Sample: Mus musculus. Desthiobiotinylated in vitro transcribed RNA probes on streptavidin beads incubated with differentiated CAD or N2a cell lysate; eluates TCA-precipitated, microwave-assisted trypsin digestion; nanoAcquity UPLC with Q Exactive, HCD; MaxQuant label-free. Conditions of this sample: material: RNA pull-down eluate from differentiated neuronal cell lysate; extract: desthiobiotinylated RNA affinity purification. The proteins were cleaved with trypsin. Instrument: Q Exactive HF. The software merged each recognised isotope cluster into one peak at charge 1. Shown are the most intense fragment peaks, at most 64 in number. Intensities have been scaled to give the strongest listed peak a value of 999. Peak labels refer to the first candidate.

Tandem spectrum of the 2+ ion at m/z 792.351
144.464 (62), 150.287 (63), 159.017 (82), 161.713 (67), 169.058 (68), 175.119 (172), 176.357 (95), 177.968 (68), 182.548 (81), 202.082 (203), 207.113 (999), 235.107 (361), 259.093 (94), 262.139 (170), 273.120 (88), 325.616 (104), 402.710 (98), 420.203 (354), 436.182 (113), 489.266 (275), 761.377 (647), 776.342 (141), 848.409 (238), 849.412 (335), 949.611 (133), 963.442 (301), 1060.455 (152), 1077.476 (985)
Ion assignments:
y2 262.139
y4 489.266
y8 761.377
y9 848.409
y10 963.442
y11 1077.476
b2 235.107
b4 436.182
y11-NH3 1060.455
a2 207.113
int. NS 202.082
int. NSA 273.120
Assignment: SFNSANDSGGSANLDK [secure, 99%]
Mods: none
Elemental formula: C63H98N20O28
Share of listed intensity explained: 69%
Backbone bonds with an ion: 8 of 15
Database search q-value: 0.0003
From protein: ATP-dependent RNA helicase DHX29 (Dhx29, Q6PGC1)
Location: 66-81
Species: Mus musculus
Measured neutral mass: 1582.687 Da
Cleavage: one end was not made by the enzyme
Order taken from the database: S1-F2, N3-S4, G9-A12, N13-L14, D15-K16